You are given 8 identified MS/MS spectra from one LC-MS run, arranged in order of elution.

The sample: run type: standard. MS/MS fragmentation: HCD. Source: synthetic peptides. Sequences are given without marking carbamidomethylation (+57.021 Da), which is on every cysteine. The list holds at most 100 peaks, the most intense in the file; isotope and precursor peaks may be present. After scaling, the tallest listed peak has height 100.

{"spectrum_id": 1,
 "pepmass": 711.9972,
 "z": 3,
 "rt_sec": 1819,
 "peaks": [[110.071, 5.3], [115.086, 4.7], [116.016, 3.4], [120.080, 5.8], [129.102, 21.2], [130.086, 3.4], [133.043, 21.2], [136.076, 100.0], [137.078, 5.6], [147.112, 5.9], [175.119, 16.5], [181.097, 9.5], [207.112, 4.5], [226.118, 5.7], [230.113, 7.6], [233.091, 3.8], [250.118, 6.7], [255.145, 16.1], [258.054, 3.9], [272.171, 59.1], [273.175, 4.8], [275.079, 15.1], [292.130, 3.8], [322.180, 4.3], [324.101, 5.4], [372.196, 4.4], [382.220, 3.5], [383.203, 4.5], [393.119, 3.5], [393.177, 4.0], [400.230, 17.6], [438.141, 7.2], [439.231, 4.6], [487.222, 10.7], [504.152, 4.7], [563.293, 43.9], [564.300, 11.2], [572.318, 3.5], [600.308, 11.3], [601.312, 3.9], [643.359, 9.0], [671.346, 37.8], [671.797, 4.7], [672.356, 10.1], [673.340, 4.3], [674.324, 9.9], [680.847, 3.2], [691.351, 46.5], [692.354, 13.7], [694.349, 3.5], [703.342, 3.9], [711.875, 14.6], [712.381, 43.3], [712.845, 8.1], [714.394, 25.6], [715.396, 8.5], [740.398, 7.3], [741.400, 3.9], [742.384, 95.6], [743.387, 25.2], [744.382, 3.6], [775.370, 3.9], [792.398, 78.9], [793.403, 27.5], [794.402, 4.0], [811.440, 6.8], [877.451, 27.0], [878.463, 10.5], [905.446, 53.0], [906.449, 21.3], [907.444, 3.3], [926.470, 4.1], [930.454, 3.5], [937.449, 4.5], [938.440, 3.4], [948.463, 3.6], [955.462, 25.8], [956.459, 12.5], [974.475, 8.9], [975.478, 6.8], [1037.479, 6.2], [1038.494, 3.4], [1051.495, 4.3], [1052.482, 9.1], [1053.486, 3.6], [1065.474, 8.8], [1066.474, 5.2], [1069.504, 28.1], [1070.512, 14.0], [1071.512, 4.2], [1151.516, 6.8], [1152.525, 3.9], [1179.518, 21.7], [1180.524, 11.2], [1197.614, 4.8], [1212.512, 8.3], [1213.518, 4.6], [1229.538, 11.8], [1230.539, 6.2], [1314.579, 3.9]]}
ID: AGSRDIAAYCNYTQYQPR
Est. probability: 99%
Alternatives: n/a
Precursor mass error: -0.0 ppm
Bond coverage: 14 of 17
Neutral mass: 2132.970 Da
Assignments: y(1) 175.12, y(2) 272.17, y(3) 400.23, y(4) 563.29, y(5) 691.35, y(6) 792.40, y(7) 955.46, y(8) 1069.50, y(9) 1229.54, b(4) 372.20, b(5) 487.22, b(6) 600.31, b(7) 671.35, b(8) 742.38, b(9) 905.45, b(10) 1065.47, b(11) 1179.52, b(12)^2 671.80, y(2)-NH3 255.15, y(3)-H2O 382.22, y(3)-NH3 383.20, y(5)-NH3 674.32, y(6)-NH3 775.37, y(7)-H2O 937.45, y(7)-NH3 938.44, y(8)-H2O 1051.50, y(8)-NH3 1052.48, y(9)-NH3 1212.51, a(6) 572.32, a(9) 877.45, a(10) 1037.48, a(11) 1151.52, internal QP 226.12, internal TQ 230.11, internal CN 275.08, internal QY 292.13, internal YC 324.10, internal YTQ 393.18, internal YCN 438.14, imm(C(cam)) 133.04, imm(Y) 136.08, imm(Y)+i 137.08, y(2)+i 273.18, y(4)+i 564.30, b(6)+i 601.31, y(5)+i 692.35, b(8)+i 743.39, y(6)+i 793.40, y(6)+2i 794.40, b(9)+i 906.45, y(7)+i 956.46, y(8)-NH3+i 1053.49, b(10)+i 1066.47, y(8)+i 1070.51, y(8)+2i 1071.51, a(11)+i 1152.53, b(11)+i 1180.52, y(9)-NH3+i 1213.52, y(9)+i 1230.54

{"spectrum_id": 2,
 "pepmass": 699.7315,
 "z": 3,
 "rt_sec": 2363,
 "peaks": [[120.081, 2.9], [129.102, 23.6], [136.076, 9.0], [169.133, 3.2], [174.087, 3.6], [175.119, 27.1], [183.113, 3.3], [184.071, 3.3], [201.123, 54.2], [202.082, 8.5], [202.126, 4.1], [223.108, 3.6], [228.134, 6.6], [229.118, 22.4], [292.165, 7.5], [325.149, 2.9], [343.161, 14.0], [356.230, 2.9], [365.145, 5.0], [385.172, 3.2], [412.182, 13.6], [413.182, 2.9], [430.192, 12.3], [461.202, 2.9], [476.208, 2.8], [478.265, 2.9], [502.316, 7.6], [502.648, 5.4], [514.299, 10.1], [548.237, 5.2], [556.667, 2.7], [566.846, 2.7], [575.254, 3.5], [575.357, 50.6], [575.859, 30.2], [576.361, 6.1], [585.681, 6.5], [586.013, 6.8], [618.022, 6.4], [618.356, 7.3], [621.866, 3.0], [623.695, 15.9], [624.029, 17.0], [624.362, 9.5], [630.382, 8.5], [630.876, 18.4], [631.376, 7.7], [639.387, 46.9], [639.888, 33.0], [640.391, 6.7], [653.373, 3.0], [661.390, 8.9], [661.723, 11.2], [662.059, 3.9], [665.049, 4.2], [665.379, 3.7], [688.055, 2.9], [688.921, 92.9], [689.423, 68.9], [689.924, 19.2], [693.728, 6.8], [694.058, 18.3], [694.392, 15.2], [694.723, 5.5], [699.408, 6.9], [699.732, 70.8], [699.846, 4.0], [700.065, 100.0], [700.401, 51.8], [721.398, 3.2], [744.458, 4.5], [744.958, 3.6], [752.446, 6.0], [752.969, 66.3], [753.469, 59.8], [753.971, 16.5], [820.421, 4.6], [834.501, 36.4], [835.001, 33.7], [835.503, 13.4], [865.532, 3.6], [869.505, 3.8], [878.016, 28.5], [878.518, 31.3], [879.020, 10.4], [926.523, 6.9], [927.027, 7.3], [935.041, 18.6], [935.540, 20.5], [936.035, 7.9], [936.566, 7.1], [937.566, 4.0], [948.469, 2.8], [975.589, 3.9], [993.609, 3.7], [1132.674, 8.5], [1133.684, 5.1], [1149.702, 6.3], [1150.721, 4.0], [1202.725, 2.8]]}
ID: DLNSYKVQPVAIVRPLER
Est. probability: 99%
Alternatives: n/a
Precursor mass error: -0.7 ppm
Bond coverage: 10 of 17
Neutral mass: 2096.173 Da
Assignments: y(1) 175.12, y(4) 514.30, y(10) 1149.70, y(10)^2 575.36, y(11)^2 639.39, y(12)^2 688.92, y(13)^2 752.97, y(14)^2 834.50, y(15)^2 878.02, y(15)^3 585.68, y(16)^2 935.04, y(16)^3 623.70, y(17)^3 661.39, b(2) 229.12, b(3) 343.16, b(4) 430.19, b(7) 820.42, b(8) 948.47, y(5)-NH3 653.37, y(6)-NH3 752.45, y(7)-NH3 865.53, y(8)-NH3 936.57, y(10)-NH3 1132.67, y(10)-NH3^2 566.85, y(11)-H2O^2 630.38, y(11)-NH3^2 630.88, y(13)-NH3^2 744.46, y(15)-NH3^2 869.51, y(16)-NH3^2 926.52, b(3)-H2O 325.15, b(4)-H2O 412.18, a(2) 201.12, precursor-H2O^3 693.73, precursor-NH3^3 694.06, precursor^3 699.73, internal NS-CO 174.09, internal NS-H2O 184.07, internal NS 202.08, internal LN 228.13, internal YK 292.17, internal KVQ 356.23, internal NSY 365.15, internal SYKV 478.27, imm(Y) 136.08, a(2)+i 202.13, b(4)-H2O+i 413.18, y(10)^2+i 575.86, y(10)^2+2i 576.36, y(15)^3+i 586.01, y(16)^3+i 624.03, y(16)^3+2i 624.36, y(11)-NH3^2+i 631.38, y(11)^2+i 639.89, y(11)^2+2i 640.39, y(17)^3+i 661.72, y(17)^3+2i 662.06, y(12)^2+i 689.42, y(12)^2+2i 689.92, precursor-NH3^3+i 694.39, precursor-NH3^3+2i 694.72, precursor^3+i 700.07, precursor^3+2i 700.40, y(13)-NH3^2+i 744.96, y(13)^2+i 753.47, y(13)^2+2i 753.97, y(14)^2+i 835.00, y(14)^2+2i 835.50, y(15)^2+i 878.52, y(15)^2+2i 879.02, y(16)-NH3^2+i 927.03, y(16)^2+i 935.54, y(16)^2+2i 936.04, y(8)-NH3+i 937.57, y(10)-NH3+i 1133.68

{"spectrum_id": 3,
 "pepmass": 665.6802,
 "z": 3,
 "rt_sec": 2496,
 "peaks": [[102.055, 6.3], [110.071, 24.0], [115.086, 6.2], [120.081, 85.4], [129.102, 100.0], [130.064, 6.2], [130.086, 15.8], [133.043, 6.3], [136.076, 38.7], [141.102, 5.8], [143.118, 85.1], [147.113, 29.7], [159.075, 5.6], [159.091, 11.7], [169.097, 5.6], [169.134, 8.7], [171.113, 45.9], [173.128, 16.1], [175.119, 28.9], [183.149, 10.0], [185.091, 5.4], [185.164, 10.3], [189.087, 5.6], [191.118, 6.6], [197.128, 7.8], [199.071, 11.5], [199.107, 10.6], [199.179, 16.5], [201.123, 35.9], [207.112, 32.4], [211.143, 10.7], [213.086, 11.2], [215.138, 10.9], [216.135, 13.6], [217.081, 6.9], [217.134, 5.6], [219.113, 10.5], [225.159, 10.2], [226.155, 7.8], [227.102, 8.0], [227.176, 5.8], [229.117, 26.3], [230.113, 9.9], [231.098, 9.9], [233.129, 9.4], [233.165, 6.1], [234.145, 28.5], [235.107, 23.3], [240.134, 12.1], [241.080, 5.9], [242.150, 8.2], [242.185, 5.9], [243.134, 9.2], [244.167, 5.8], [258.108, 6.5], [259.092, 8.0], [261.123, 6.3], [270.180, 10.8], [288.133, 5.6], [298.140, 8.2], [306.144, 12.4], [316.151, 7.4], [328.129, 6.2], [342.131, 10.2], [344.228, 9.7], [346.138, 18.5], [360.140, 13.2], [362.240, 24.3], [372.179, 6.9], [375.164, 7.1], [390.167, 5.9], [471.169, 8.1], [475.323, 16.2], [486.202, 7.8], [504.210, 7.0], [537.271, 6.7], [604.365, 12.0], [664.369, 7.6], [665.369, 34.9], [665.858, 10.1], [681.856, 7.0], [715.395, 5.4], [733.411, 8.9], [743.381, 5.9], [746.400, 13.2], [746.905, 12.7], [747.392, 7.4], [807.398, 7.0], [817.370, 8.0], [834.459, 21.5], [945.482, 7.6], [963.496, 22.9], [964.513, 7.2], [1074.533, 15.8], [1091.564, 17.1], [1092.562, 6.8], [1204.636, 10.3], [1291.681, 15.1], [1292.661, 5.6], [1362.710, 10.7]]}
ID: GLVESFASLQETEEIKSK
Est. probability: 99%
Alternatives: n/a
Precursor mass error: -1.0 ppm
Bond coverage: 14 of 17
Neutral mass: 1994.019 Da
Assignments: y(1) 147.11, y(2) 234.15, y(3) 362.24, y(4) 475.32, y(5) 604.37, y(6) 733.41, y(7) 834.46, y(8) 963.50, y(9) 1091.56, y(10) 1204.64, y(11) 1291.68, y(12) 1362.71, y(12)^2 681.86, b(2) 171.11, b(3) 270.18, y(1)-H2O 129.10, y(1)-NH3 130.09, y(2)-H2O 216.14, y(3)-H2O 344.23, y(6)-H2O 715.40, y(8)-H2O 945.48, y(9)-NH3 1074.53, y(9)-H2O^2 537.27, a(2) 143.12, a(3) 242.19, internal SFA-H2O 288.13, internal VES-H2O 298.14, internal SFA 306.14, internal VES 316.15, internal ETE-H2O 342.13, internal ETE 360.14, imm(E) 102.06, imm(F) 120.08, y(9)+i 1092.56

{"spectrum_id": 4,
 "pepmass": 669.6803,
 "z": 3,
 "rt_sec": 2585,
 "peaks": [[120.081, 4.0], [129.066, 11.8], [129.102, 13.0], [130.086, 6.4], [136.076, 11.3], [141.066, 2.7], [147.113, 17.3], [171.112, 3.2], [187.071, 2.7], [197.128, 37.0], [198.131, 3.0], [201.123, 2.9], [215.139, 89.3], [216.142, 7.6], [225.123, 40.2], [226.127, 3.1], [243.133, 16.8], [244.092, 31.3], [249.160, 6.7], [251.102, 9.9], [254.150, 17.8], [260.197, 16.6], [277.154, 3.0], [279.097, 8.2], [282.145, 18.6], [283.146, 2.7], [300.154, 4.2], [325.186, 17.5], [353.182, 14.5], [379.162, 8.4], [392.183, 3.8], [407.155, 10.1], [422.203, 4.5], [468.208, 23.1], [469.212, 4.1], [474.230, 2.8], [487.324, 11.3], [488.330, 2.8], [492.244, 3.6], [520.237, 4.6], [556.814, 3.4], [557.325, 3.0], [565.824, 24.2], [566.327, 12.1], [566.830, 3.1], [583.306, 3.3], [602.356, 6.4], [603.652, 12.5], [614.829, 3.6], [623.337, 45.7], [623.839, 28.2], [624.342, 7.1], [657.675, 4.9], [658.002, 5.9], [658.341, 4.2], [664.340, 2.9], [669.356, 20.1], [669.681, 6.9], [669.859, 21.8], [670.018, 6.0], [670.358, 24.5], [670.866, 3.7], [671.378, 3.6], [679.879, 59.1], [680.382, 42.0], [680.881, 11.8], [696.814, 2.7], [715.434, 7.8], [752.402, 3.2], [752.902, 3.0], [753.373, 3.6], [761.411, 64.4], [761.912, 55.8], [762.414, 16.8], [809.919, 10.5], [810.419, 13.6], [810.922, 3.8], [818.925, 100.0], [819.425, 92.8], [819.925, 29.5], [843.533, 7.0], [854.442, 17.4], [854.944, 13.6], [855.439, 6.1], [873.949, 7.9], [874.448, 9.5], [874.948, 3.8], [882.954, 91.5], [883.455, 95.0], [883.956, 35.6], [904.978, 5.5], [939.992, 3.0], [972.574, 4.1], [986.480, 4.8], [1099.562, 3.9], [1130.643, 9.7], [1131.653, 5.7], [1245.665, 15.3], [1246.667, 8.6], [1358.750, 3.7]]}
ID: ELGADYIDGTEKIDNIIK
Est. probability: 99%
Alternatives: n/a
Precursor mass error: -0.9 ppm
Bond coverage: 14 of 17
Neutral mass: 2006.019 Da
Assignments: y(1) 147.11, y(2) 260.20, y(4) 487.32, y(5) 602.36, y(6) 715.43, y(7) 843.53, y(8) 972.57, y(10) 1130.64, y(10)^2 565.82, y(11) 1245.67, y(11)^2 623.34, y(12) 1358.75, y(12)^2 679.88, y(13)^2 761.41, y(14)^2 818.93, y(15)^2 854.44, y(16)^2 882.95, b(2) 243.13, b(3) 300.15, y(1)-H2O 129.10, y(1)-NH3 130.09, y(10)-H2O^2 556.81, y(11)-NH3^2 614.83, y(13)-H2O^2 752.40, y(14)-H2O^2 809.92, y(16)-H2O^2 873.95, y(16)-NH3^2 874.45, b(2)-H2O 225.12, b(3)-H2O 282.15, b(4)-H2O 353.18, b(5)-H2O 468.21, a(2) 215.14, precursor^3 669.68, internal GA 129.07, internal LG 171.11, internal AD 187.07, internal GAD 244.09, internal YI-CO 249.16, internal DY-CO 251.10, internal YI 277.15, internal DY 279.10, internal DYI 392.18, internal GADY 407.16, imm(Y) 136.08, a(2)+i 216.14, b(2)-H2O+i 226.13, b(3)-H2O+i 283.15, b(5)-H2O+i 469.21, y(4)+i 488.33, y(10)^2+i 566.33, y(10)^2+2i 566.83, y(11)^2+i 623.84, y(11)^2+2i 624.34, precursor^3+i 670.02, y(12)^2+i 680.38, y(12)^2+2i 680.88, y(13)-H2O^2+i 752.90, y(13)^2+i 761.91, y(13)^2+2i 762.41, y(14)-H2O^2+i 810.42, y(14)-H2O^2+2i 810.92, y(14)^2+i 819.43, y(14)^2+2i 819.93, y(15)^2+i 854.94, y(15)^2+2i 855.44, y(16)-NH3^2+i 874.95, y(16)^2+i 883.46, y(16)^2+2i 883.96, y(10)+i 1131.65, y(11)+i 1246.67

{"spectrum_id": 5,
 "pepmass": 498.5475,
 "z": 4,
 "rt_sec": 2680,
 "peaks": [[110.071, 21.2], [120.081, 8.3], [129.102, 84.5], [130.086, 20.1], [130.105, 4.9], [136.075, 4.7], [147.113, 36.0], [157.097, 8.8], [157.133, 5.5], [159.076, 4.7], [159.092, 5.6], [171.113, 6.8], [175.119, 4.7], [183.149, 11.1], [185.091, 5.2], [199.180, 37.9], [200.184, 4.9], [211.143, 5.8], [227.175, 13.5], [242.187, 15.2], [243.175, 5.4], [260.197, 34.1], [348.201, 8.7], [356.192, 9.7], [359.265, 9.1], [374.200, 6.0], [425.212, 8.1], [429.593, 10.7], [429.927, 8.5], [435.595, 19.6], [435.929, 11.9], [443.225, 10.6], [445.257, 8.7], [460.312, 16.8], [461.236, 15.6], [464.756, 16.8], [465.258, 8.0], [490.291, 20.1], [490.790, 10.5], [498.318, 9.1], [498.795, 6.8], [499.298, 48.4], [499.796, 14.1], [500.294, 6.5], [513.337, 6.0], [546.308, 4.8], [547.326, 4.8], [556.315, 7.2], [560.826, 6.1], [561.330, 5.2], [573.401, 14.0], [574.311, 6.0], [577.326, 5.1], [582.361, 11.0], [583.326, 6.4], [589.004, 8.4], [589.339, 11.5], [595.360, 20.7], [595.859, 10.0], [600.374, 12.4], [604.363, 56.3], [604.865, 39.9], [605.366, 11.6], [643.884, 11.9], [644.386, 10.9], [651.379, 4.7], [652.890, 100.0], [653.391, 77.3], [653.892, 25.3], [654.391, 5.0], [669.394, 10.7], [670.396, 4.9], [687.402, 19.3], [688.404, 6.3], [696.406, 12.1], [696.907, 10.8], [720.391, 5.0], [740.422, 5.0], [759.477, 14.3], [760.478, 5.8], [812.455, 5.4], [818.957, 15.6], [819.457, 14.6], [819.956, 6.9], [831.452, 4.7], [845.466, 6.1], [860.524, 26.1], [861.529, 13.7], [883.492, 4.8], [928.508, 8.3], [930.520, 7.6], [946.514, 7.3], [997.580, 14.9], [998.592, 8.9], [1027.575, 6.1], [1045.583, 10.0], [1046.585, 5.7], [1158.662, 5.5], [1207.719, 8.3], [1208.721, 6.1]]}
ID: LLKSASSPPLHTWLTVLK
Est. probability: 99%
Alternatives: n/a
Precursor mass error: -0.3 ppm
Bond coverage: 14 of 17
Neutral mass: 1990.161 Da
Assignments: y(1) 147.11, y(2) 260.20, y(3) 359.27, y(4) 460.31, y(5) 573.40, y(6) 759.48, y(7) 860.52, y(8) 997.58, y(10) 1207.72, y(10)^2 604.36, y(11)^2 652.89, y(11)^3 435.60, y(12)^2 696.41, y(15)^2 818.96, y(15)^3 546.31, y(16)^3 589.00, b(2) 227.18, b(5) 513.34, b(6) 600.37, b(7) 687.40, y(1)-H2O 129.10, y(1)-NH3 130.09, y(2)-H2O 242.19, y(8)-H2O^2 490.29, y(9)-NH3^2 547.33, y(10)-H2O^2 595.36, y(11)-H2O^2 643.88, b(6)-H2O 582.36, b(7)-H2O 669.39, a(2) 199.18, internal SP-CO 157.10, internal SA 159.08, internal PL-CO 183.15, internal SP 185.09, internal PL 211.14, internal PLH 348.20, internal PPLH 445.26, imm(H) 110.07, imm(W) 159.09, y(1)-H2O+i 130.11, a(2)+i 200.18, y(11)^3+i 435.93, y(8)-H2O^2+i 490.79, y(16)^3+i 589.34, y(10)-H2O^2+i 595.86, y(10)^2+i 604.87, y(10)^2+2i 605.37, y(11)-H2O^2+i 644.39, y(11)^2+i 653.39, y(11)^2+2i 653.89, y(11)^2+3i 654.39, b(7)-H2O+i 670.40, b(7)+i 688.40, y(12)^2+i 696.91, y(6)+i 760.48, y(15)^2+i 819.46, y(15)^2+2i 819.96, y(7)+i 861.53, y(10)+i 1208.72

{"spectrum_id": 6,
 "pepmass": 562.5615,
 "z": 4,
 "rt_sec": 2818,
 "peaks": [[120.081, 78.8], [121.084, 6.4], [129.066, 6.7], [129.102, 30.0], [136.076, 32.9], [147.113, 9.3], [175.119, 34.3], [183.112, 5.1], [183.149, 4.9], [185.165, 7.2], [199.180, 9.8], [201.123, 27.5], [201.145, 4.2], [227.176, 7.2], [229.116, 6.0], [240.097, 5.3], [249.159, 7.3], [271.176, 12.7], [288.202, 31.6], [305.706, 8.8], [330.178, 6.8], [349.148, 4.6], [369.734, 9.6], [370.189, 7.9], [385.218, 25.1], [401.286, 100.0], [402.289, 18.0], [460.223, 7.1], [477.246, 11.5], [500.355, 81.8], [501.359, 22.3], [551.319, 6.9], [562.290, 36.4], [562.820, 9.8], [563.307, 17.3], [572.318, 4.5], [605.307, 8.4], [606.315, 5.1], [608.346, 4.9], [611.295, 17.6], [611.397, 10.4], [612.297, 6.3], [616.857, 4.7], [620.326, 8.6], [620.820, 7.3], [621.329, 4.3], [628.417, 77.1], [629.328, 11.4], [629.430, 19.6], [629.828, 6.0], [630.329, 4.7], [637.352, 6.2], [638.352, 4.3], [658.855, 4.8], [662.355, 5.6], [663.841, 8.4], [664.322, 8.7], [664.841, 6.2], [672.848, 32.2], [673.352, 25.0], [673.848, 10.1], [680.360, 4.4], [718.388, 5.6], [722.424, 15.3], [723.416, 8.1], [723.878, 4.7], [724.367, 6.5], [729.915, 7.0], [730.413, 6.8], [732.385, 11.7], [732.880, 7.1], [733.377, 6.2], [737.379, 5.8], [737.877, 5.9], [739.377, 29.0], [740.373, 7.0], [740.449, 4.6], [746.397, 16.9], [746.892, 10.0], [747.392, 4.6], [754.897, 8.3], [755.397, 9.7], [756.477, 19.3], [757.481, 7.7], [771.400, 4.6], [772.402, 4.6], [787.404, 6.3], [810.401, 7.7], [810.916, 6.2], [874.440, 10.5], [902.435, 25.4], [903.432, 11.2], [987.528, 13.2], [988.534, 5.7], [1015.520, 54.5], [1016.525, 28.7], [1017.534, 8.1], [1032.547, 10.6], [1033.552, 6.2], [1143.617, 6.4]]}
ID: DLRPEQYIKNSFQQVILR
Est. probability: 99%
Alternatives: n/a
Precursor mass error: -0.1 ppm
Bond coverage: 14 of 17
Neutral mass: 2246.217 Da
Assignments: y(1) 175.12, y(2) 288.20, y(3) 401.29, y(3)^2 201.15, y(4) 500.36, y(5) 628.42, y(6) 756.48, y(10)^2 616.86, b(2) 229.12, b(3) 385.22, b(6) 739.38, b(6)^2 370.19, b(7) 902.44, b(8) 1015.52, b(9) 1143.62, b(10)^2 629.33, b(11)^2 672.85, b(14)^2 874.44, y(2)-NH3 271.18, y(10)-NH3^2 608.35, b(10)-H2O^2 620.33, b(11)-H2O^2 663.84, b(12)-H2O^2 737.38, a(2) 201.12, a(8) 987.53, internal IL-CO 199.18, internal IL 227.18, internal KNS 330.18, internal NSF 349.15, internal KNSF 477.25, imm(F) 120.08, imm(Y) 136.08, imm(F)+i 121.08, y(3)+i 402.29, y(4)+i 501.36, b(10)^2+i 629.83, b(10)^2+2i 630.33, b(11)^2+i 673.35, b(11)^2+2i 673.85, b(12)-H2O^2+i 737.88, y(6)+i 757.48, b(7)+i 903.43, a(8)+i 988.53, b(8)+i 1016.53, b(8)+2i 1017.53

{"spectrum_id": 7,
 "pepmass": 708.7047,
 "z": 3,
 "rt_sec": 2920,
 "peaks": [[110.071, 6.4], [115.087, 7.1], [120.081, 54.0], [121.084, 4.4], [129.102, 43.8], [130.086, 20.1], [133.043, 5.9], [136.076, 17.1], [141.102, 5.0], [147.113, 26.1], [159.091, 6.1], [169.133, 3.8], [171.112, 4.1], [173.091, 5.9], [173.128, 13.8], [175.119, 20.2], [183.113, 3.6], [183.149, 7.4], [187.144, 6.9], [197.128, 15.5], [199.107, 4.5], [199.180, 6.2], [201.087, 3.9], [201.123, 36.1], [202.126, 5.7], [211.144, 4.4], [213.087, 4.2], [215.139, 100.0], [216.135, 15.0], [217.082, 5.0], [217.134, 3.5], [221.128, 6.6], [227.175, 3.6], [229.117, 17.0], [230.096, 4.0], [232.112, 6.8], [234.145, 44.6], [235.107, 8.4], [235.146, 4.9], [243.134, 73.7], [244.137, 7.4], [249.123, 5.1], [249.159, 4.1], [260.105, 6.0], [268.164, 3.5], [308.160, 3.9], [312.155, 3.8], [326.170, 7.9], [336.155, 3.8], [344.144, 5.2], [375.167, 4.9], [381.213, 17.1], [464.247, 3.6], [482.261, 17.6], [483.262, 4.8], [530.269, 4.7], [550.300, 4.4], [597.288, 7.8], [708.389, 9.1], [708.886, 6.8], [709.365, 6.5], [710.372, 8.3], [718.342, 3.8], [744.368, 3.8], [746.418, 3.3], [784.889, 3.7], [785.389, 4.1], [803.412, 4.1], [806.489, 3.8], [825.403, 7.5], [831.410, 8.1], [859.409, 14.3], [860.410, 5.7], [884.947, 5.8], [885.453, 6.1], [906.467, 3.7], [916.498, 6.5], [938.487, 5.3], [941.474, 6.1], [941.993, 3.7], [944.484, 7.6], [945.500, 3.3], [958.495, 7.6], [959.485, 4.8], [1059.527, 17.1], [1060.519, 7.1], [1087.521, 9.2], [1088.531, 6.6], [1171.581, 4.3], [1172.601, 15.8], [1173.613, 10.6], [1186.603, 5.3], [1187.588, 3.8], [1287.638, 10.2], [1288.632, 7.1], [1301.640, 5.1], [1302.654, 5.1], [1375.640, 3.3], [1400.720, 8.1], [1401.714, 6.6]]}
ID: IEITVSCRNLLDLDTFSK
Est. probability: 99%
Alternatives: n/a
Precursor mass error: -0.5 ppm
Bond coverage: 11 of 17
Neutral mass: 2123.092 Da
Assignments: y(1) 147.11, y(2) 234.15, y(3) 381.21, y(4) 482.26, y(5) 597.29, y(6) 710.37, y(7) 825.40, y(8) 938.49, y(13)^2 784.89, y(15)^2 884.95, b(2) 243.13, y(1)-H2O 129.10, y(1)-NH3 130.09, y(2)-H2O 216.14, y(4)-H2O 464.25, b(7)-H2O 785.39, a(2) 215.14, internal TV-CO 173.13, internal TV-H2O 183.11, internal LL-CO 199.18, internal TV 201.12, internal DT 217.08, internal TF-CO 221.13, internal LL 227.18, internal LD 229.12, internal FS 235.11, internal TF 249.12, internal TFS 336.16, internal DLD 344.14, imm(F) 120.08, imm(C(cam)) 133.04, imm(F)+i 121.08, internal TV+i 202.13, y(2)+i 235.15, b(2)+i 244.14, y(4)+i 483.26, y(15)^2+i 885.45

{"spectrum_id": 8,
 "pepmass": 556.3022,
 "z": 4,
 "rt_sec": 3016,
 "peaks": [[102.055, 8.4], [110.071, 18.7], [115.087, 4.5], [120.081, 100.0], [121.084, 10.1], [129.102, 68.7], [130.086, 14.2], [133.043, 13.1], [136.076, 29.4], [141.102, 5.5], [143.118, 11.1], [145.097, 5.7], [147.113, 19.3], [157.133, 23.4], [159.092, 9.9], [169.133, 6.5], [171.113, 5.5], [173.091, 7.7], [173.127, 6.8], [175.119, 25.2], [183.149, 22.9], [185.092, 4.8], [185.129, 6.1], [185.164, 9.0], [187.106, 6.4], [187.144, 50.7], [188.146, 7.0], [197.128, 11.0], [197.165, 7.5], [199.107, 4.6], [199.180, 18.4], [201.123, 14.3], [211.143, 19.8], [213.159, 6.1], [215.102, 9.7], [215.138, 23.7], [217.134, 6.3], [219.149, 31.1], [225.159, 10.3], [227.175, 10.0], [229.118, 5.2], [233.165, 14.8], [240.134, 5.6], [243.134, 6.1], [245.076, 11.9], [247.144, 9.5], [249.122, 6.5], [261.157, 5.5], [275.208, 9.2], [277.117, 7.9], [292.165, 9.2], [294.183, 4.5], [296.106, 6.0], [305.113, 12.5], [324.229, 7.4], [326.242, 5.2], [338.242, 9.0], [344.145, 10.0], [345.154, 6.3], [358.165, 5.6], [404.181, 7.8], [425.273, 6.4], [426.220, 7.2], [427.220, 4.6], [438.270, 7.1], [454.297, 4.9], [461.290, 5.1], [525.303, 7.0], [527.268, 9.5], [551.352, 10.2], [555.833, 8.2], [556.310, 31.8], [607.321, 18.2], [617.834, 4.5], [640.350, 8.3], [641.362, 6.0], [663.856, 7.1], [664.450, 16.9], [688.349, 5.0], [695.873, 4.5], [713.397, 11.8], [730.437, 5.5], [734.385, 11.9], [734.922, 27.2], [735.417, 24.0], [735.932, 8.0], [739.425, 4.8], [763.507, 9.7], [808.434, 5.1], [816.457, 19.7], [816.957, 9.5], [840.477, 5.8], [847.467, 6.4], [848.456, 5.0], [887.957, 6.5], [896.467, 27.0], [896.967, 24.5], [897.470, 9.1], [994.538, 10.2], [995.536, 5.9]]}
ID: FVAICYPLRYVTVLTHNR
Est. probability: 99%
Alternatives: n/a
Precursor mass error: -1.5 ppm
Bond coverage: 10 of 17
Neutral mass: 2221.180 Da
Assignments: y(1) 175.12, y(3) 426.22, y(4) 527.27, y(5) 640.35, y(6) 739.43, y(7) 840.48, y(12)^2 734.92, y(13)^2 816.46, y(14)^2 896.47, b(2) 247.14, b(14)^2 848.46, y(14)-NH3^2 887.96, a(2) 219.15, imm(H) 110.07, imm(F) 120.08, imm(C(cam)) 133.04, imm(Y) 136.08, imm(F)+i 121.08, y(13)^2+i 816.96, y(14)^2+i 896.97, y(14)^2+2i 897.47